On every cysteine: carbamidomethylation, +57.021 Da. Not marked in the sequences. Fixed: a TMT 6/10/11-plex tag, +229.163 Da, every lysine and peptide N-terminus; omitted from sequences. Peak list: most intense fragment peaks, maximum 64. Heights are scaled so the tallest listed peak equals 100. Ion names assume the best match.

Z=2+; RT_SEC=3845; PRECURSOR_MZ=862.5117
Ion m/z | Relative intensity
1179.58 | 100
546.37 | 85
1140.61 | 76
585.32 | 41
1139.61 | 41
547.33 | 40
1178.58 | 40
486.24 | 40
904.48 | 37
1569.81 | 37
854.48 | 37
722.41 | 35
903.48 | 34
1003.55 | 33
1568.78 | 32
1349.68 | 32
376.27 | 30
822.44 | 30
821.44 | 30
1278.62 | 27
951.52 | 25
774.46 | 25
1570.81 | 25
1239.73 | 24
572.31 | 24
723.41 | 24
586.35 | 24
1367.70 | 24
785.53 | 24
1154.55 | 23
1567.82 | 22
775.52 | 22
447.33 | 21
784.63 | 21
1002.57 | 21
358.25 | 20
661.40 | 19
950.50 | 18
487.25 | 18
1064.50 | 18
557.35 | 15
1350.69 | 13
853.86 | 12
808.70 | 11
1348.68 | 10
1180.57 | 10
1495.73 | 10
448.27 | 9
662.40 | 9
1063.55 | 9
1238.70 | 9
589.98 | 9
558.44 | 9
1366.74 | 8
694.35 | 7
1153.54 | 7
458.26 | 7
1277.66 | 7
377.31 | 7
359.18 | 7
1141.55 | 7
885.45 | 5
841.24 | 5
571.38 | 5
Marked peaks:
y1 +K 376.27
y2 +A 447.33
y3 +V 546.37
y4 +D 661.40
y5 +L 774.46
y6 +E 903.48
y7 +V 1002.57
y8 +H 1139.61
y9 +V 1238.70
y10 +Q 1366.74
b2 +QQ 486.24
b3 +V 585.32
b4 +H 722.41
b5 +V 821.44
b6 +E 950.50
b7 +L 1063.55
b8 +D 1178.58
b8++ 589.98
b9 +V 1277.66
b10 +A 1348.68
y6-H2O 885.45
y10-NH3 1349.68
a2 458.26
a3 557.35
a4 694.35
b1 or y1-H2O 358.25
parent-NH3++ 854.48
y1 isotope 377.31
b2 isotope 487.25
y3 isotope 547.33
y4 isotope 662.40
y10-NH3 isotope 1350.69
Candidate: QQVHVELDVAK, almost certain, 99%
Bond coverage: 10 of 10
Source protein: Glial fibrillary acidic protein (GFAP, P14136)
Protein's organism: Homo sapiens

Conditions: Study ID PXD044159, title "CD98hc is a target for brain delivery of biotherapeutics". Species of origin: Homo sapiens. The protease used was trypsin. The mass spectrometer used was Orbitrap Fusion, with CID as the fragmentation method. Low-resolution MS/MS; allow 0.5 m/z on fragment masses.